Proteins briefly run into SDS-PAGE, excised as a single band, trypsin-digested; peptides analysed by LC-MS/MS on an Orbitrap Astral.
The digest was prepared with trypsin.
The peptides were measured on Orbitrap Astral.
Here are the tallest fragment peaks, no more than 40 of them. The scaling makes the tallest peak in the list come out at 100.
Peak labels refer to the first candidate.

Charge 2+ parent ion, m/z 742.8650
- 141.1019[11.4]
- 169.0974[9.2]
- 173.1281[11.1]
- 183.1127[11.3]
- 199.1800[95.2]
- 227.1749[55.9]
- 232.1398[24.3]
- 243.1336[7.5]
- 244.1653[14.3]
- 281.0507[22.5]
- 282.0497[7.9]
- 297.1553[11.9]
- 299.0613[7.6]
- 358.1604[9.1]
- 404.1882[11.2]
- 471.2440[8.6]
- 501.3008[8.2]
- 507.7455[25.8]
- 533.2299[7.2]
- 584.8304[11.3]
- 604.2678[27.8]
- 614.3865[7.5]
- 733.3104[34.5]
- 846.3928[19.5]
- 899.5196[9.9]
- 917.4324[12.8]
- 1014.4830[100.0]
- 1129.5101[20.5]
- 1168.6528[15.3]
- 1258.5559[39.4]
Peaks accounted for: 232.14 is y2 +GR, 404.19 is y4 +GD, 533.23 is y5 +E, 604.27 is y6 +A, 733.31 is y7 +E, 846.39 is y8 +L, 917.43 is y9 +A, 1014.48 is y10 +P, 507.75 is y10++, 1129.51 is y11 +D, 1258.56 is y12 +E, 227.17 is b2 +LI, 471.24 is b4 +ED, 199.18 is a2, 141.10 is internal-PA-CO, 169.10 is internal-PA, 243.13 is internal-IE, 358.16 is internal-IED
Putative peptide: LIEDPALEAEGDGR (99%)
Elemental formula: C62H101N17O25 | Theoretical neutral mass: 1483.7155 Da | Mass error: -0.0 ppm | Share of listed intensity explained: 79% | Bonds covered: 10 of 13 | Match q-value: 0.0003 | Measured neutral mass: 1483.715 Da | Residues the ladder does not order: G11-D12, G13-R14